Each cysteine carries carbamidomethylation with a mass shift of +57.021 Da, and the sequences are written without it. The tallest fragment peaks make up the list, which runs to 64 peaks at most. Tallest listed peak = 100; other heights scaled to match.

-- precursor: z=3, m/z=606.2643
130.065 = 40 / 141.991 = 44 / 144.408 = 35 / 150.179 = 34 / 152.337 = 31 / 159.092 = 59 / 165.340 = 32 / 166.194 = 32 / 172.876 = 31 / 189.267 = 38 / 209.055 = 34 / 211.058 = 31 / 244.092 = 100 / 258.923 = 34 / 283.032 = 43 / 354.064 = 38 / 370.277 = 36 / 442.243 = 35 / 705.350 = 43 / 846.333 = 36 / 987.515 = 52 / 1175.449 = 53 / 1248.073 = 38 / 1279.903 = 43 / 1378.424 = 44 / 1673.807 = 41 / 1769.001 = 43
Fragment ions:
846.33: y7
1175.45: y10 +DDV
244.09: b2 +DQ
159.09: imm(W)
ID: DQVWLDDVECSGHEK (0.60)

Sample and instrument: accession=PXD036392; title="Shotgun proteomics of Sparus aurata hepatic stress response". The sample material stems from Sparus aurata. Recorded for this sample: material: liver; trial: net handling; time: 45 days. The digest was prepared with trypsin. MS used: Q Exactive.